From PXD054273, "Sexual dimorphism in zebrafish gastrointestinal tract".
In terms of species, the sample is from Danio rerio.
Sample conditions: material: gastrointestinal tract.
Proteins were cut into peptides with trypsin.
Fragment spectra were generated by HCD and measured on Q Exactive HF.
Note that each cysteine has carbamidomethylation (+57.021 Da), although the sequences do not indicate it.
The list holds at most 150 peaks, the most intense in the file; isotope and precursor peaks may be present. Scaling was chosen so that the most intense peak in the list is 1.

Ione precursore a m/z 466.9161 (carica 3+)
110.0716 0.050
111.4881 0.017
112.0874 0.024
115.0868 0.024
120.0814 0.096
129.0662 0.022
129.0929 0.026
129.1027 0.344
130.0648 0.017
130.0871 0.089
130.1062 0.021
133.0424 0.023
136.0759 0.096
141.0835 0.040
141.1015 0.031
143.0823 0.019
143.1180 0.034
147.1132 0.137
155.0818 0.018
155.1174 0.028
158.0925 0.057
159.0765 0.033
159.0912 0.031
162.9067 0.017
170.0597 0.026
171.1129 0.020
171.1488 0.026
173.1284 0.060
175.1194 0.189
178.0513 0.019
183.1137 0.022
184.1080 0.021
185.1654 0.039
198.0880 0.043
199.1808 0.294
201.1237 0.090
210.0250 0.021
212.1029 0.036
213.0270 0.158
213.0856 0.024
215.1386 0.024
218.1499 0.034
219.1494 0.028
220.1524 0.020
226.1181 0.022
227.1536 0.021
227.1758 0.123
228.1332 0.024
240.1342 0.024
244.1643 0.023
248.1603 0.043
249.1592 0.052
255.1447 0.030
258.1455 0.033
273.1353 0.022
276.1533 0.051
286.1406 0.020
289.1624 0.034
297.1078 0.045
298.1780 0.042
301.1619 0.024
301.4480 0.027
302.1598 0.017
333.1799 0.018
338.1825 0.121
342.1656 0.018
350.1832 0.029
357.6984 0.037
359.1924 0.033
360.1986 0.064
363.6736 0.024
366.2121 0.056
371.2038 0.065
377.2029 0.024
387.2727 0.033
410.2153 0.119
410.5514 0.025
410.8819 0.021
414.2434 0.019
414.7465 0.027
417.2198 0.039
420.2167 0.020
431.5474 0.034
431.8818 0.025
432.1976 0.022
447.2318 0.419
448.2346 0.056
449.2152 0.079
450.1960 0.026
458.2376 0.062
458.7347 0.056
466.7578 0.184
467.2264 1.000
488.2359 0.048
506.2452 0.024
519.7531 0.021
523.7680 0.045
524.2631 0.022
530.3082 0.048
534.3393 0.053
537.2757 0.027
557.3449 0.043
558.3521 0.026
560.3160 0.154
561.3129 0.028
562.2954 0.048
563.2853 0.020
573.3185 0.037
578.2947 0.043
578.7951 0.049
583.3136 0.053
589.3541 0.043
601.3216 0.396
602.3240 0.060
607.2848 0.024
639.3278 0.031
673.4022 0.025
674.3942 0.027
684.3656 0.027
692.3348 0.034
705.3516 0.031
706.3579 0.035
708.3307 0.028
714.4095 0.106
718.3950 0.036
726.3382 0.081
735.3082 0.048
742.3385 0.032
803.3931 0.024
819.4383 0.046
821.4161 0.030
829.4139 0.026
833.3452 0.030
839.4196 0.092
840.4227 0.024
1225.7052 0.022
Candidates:
- KHETTELISANR	very high
Formula: C58H99N19O21
Calculated mass: 1397.7263 Da
Matched intensity: 17%
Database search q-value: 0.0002
Taxon: Danio rerio
Peak labels:
y1	175.1194
y2	289.1624
y3	360.1986
y4	447.2318
y5	560.3160
y6	673.4022
b6	726.3382
b6++	363.6736
b7	839.4196
b7++	420.2167
y1-NH3	158.0925
b6-H2O	708.3307
b7-H2O	821.4161
Imm-H	110.0716
Imm-R-NH3	112.0874
y4 isotope	448.2346
b7 isotope	840.4227